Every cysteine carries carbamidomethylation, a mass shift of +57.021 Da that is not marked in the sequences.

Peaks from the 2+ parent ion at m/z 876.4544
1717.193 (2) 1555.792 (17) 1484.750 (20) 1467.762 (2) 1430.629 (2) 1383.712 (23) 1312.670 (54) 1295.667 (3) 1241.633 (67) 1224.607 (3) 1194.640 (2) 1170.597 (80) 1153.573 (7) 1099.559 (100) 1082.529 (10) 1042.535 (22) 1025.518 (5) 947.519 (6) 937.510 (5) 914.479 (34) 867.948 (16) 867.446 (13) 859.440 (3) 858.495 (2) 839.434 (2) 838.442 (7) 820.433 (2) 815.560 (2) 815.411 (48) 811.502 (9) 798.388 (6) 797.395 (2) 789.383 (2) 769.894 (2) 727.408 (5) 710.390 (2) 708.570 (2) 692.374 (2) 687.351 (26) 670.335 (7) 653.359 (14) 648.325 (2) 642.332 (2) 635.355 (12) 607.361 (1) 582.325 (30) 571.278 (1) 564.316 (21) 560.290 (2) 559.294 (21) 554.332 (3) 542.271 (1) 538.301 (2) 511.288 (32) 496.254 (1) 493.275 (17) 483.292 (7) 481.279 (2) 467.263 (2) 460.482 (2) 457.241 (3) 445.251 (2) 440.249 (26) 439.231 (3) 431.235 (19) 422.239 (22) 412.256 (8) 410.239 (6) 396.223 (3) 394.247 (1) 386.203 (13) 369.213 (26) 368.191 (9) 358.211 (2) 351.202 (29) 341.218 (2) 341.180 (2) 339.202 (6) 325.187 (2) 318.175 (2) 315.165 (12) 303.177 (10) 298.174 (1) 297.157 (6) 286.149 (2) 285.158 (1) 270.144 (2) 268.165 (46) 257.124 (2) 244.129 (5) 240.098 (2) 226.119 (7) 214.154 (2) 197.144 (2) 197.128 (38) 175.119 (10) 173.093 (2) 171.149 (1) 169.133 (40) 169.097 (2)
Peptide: PVATAAAAGQVQQQQQR (90%)
Mods: none
Formula: C72H122N26O25
Backbone bonds with an ion: 15 of 16
Source protein: Protein phosphatase 1 regulatory subunit 14C (PPP1R14C, Q8TAE6)
Protein positions: 49-65
Protein's organism: Homo sapiens
Order not shown by the fragments: P1-V2
Peaks accounted for: a2 (169.133); int AT (173.093); y1 (175.119); b2 (197.128); int ATA-H2O (226.119); int ATA (244.129); int QQ (257.124); b3 (268.165); int GQV (285.158); y2-NH3 (286.149); y2 (303.177); int ATAA (315.165); a4 (341.218); b4-H2O (351.202); b4 (369.213); a5 (412.256); b5-H2O (422.239); y3 (431.235); b5 (440.249); a6 (483.292); b6-H2O (493.275); b6 (511.288); y4-NH3 (542.271); a7 (554.332); y4 (559.294); b7-H2O (564.316); b7 (582.325); b8-H2O (635.355); y12-NH3^2 (648.325); b8 (653.359); y5 (687.351); b9-H2O (692.374); y15-NH3^2 (769.894); y6-NH3 (798.388); y6 (815.411); b10-H2O (820.433); b10 (838.442); prec-H2O^2 (867.446); prec-NH3^2 (867.948); y7 (914.479); b11 (937.510); y8-NH3 (1025.518); y8 (1042.535); y9-NH3 (1082.529); y9 (1099.559); y10-NH3 (1153.573); y10 (1170.597); y11-NH3 (1224.607); y11 (1241.633); y12 (1312.670); y13 (1383.712); y14 (1484.750); y15 (1555.792)

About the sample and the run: The origin of the sample is Homo sapiens. Fragmentation method: HCD.